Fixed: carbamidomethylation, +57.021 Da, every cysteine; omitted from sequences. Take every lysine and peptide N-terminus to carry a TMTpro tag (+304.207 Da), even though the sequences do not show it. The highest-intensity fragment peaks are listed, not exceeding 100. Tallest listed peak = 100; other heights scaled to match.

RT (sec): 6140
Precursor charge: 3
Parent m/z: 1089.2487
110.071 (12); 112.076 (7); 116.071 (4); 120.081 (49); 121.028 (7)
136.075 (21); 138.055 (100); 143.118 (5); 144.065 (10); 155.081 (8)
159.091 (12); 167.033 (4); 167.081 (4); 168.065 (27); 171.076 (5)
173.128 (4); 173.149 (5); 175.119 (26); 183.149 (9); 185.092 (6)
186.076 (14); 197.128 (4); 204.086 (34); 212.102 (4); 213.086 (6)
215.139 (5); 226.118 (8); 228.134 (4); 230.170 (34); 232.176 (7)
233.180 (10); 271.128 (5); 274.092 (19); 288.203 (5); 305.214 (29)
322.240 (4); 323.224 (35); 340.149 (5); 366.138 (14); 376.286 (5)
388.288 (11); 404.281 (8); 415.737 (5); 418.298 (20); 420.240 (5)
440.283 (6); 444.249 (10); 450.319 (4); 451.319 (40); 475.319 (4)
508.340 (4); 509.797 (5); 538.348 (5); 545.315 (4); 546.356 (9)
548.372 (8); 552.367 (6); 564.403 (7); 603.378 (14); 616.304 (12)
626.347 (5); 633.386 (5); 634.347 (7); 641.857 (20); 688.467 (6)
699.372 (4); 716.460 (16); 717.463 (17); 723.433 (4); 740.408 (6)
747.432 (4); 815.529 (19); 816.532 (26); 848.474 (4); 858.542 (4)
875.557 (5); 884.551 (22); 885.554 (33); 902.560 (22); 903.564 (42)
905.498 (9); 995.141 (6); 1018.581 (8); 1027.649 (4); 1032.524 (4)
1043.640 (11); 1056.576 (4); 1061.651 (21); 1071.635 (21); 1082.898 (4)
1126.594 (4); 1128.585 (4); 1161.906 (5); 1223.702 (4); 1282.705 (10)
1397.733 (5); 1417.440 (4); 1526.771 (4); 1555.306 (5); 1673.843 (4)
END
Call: GGNTLTGLALNYIFEN[Deamidated]SFKPEAGSR
Posterior probability: 0.98
Molecular formula: C134[13C]14H231N33[15N]4O45
Mass error: -1.0 ppm
Cleavages seen: 12 of 24
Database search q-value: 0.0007
Protein: Collagen alpha-1(XIV) chain (COL14A1, Q05707)
Position in protein: 232-256
Fragment matches: 175.119: y1 | 616.304: y6 | 1282.705: y9 | 641.857: y9(2+) | 1397.733: y10 | 699.372: y10(2+) | 1526.771: y11 | 1673.843: y12 | 1032.524: y15(2+) | 634.347: b4 | 747.432: b5 | 848.474: b6 | 905.498: b7 | 1018.581: b8 | 120.081: imm(F) | 136.075: imm(Y) | 305.214: intact tag

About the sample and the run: Species: Homo sapiens. Proteins were digested with trypsin. Recorded with HCD fragmentation (instrument: Orbitrap Exploris 480).